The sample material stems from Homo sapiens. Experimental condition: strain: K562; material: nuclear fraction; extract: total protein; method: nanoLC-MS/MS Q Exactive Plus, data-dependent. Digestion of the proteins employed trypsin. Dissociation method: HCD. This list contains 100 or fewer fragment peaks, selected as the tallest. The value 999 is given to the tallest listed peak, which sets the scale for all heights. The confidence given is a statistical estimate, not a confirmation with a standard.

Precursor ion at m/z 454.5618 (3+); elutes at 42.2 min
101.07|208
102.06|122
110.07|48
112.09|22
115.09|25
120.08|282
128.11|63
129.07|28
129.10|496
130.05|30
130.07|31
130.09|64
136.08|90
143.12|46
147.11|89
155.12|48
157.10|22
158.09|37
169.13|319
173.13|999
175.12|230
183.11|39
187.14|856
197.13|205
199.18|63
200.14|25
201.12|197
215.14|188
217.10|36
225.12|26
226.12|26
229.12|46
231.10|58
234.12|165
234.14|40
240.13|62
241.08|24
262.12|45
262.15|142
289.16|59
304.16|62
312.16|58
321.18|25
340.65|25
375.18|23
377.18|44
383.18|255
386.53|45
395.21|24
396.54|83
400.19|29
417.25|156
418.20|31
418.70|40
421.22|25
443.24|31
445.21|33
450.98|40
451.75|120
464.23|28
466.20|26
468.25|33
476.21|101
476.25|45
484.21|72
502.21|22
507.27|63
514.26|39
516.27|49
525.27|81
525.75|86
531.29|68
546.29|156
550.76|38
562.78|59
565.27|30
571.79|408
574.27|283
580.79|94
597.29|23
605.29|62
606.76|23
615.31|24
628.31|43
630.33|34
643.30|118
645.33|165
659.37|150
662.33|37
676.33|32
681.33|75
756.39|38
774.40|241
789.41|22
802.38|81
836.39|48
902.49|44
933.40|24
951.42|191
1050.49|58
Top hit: TLPVDSSHGFSSK
Match probability: 0.99
Modifications: none
Share of listed intensity explained: 37%
Protein: Rho GTPase-activating protein 11A (ARHGAP11A, Q6P4F7)
Position in protein: 329-341
Protein's organism: Homo sapiens
Observed mass: 1360.664 Da
Annotated peaks:
mz,ion
110.07,H immonium
120.08,F immonium
129.10,y1-H2O+
130.09,y1-NH3+
147.11,y1+
187.14,a2+
197.13,b2-H2O+
215.14,b2+
234.14,y2+
312.16,int PVD
321.18,y3+
375.18,y7++
383.18,y11+++
418.70,y8++
468.25,y4+
476.21,y9++
525.27,y5+
525.75,y10++
565.27,y11-H2O++
574.27,y11++
662.33,y6+
681.33,p++
836.39,y8+
933.40,y9-H2O+
951.42,y9+
1050.49,y10+
Probable second peptide in the scan: TVEEKDLEIER (3+, m/z 454.24): y1+ 175.12, b2+ 201.12, y2+ 304.16, y3+ 417.25, y4+ 546.29, y5+ 659.37, y6+ 774.40, y7+ 902.49